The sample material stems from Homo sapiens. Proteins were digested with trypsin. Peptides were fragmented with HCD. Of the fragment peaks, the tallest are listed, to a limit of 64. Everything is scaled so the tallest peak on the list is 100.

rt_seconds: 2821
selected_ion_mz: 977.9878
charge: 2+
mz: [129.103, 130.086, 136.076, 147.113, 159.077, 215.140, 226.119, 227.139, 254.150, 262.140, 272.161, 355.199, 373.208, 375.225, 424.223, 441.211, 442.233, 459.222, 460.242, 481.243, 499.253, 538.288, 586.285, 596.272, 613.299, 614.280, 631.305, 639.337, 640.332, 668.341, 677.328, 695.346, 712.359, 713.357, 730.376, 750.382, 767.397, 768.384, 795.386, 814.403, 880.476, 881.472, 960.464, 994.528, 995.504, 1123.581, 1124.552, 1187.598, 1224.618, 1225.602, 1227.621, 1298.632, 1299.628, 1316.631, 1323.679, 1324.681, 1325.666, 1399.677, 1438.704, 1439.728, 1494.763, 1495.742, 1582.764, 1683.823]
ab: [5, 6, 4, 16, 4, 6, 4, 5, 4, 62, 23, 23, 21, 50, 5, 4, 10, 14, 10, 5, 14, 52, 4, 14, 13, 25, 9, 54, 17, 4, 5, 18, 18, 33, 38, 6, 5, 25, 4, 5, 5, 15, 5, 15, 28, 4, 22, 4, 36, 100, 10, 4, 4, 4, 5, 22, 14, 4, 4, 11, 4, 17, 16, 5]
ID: TGLTSGNVTENLQ[Deamidated]TYIDK
Chance of being right: 75%
Alternative assignments: TGLTSGNVTEN[Deamidated]LQTYIDK (25%)
Same sequence; the site is what is uncertain.
Protein: ATPase PAAT (PAAT, Q9H8K7)
Species: Homo sapiens
Assignments (first sequence): 129.103: y1-H2O, 130.086: y1-NH3, 136.076: immonium Y, 147.113: y1, 159.077: b2, 215.140: internal LT, 254.150: b3-H2O, 262.140: y2, 272.161: b3, 355.199: b4-H2O, 373.208: b4, 375.225: y3, 442.233: b5-H2O, 460.242: b5, 499.253: b6-H2O, 538.288: y4, 613.299: y10++, 614.280: b7-NH3, 631.305: b7, 639.337: y5, 712.359: b8-H2O, 713.357: b8-NH3, 730.376: b8, 768.384: y6, 814.403: b9-NH3, 881.472: y7, 960.464: b10, 995.504: y8, 1124.552: y9, 1187.598: b12, 1225.602: y10, 1298.632: b13-H2O, 1299.628: b13-H2O 13C, 1316.631: b13, 1324.681: y11, 1399.677: b14-H2O, 1438.704: y12, 1495.742: y13, 1582.764: y14, 1683.823: y15